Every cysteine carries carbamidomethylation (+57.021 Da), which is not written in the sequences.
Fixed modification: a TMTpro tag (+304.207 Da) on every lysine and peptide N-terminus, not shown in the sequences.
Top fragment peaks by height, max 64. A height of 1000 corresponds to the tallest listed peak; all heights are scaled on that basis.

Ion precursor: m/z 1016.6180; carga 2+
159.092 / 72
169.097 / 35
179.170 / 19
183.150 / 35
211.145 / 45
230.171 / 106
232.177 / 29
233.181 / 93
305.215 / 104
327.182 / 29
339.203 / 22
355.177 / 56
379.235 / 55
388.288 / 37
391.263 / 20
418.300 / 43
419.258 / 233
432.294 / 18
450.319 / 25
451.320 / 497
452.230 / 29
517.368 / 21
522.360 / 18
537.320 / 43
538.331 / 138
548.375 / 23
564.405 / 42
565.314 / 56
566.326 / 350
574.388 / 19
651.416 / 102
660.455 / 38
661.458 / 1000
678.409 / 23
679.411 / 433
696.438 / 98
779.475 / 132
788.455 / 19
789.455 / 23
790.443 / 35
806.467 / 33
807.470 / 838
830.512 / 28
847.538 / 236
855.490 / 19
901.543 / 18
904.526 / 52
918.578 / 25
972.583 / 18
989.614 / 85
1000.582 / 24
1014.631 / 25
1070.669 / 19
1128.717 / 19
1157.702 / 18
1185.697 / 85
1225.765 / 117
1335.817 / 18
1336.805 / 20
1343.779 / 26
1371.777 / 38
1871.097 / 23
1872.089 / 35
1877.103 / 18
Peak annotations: 159.092 imm. W, 169.097 int PA, 183.150 int PL-CO, 211.145 int PL, 305.215 tag ion, 339.203 int LQP, 355.177 int PAW, 379.235 int PLPA, 391.263 a_1, 419.258 b_1, 451.320 y_1, 452.230 int PAWP, 538.331 a_2, 564.405 y_2, 565.314 int PLPAW, 566.326 b_2, 651.416 a_3, 661.458 y_3, 679.411 b_3, 779.475 a_4, 789.455 b_4-H2O, 790.443 b_4-NH3, 807.470 b_4, 830.512 y_4-NH3, 847.538 y_4, 901.543 y_5-NH3, 904.526 b_5, 918.578 y_5, 1000.582 b_6-NH3, 1128.717 y_7, 1157.702 a_8, 1185.697 b_8, 1225.765 y_8, 1336.805 y_9-NH3, 1343.779 a_9, 1371.777 b_9
Proposed sequence: NFLQPLPAWPIK
Probability: 0.99
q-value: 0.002
Protein: Lysosomal Pro-X carboxypeptidase (PRCP, P42785)
Location: 296-307
Organism: Homo sapiens
Peptide ends: one end was not made by the enzyme
Stretches of unproven order: L6-P7

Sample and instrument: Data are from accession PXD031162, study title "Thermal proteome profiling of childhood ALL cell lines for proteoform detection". This one is from Homo sapiens. Recorded for this sample: material: cells; health: childhood B cell precursor acute lymphoblastic leukemia; extract: soluble protein after heat treatment; fraction: 56. The digest was prepared with trypsin. Which instrument and fragmentation? Q Exactive HF and HCD.